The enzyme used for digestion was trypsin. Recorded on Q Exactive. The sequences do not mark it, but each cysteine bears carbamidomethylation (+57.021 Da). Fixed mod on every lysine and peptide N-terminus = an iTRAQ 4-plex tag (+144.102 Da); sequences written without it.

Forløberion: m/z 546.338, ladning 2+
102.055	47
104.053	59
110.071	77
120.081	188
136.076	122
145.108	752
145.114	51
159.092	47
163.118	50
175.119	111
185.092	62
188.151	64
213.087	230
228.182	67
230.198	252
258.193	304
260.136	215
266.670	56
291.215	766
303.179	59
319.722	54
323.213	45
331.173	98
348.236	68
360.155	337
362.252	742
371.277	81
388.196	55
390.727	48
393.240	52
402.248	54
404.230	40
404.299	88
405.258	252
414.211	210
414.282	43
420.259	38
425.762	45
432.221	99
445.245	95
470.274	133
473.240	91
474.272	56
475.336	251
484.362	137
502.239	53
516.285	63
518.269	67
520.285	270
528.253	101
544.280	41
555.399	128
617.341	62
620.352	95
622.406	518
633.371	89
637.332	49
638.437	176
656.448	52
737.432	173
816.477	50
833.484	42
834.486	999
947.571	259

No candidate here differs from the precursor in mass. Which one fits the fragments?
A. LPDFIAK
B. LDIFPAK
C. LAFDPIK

Candidate A, LPDFIAK. Tally of matched b and y ions: 9 for A, 5 for B and 4 for C.

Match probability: 0.99
Matched peaks:
120.081  immonium F
145.108  intact tag
185.092  PD-CO internal
213.087  PD internal
230.198  a1
258.193  b1
291.215  y1
360.155  PDF internal
362.252  y2
470.274  b3
473.240  PDFI internal
475.336  y3
544.280  PDFIA internal
617.341  b4
622.406  y4
737.432  y5
816.477  y6-H2O
834.486  y6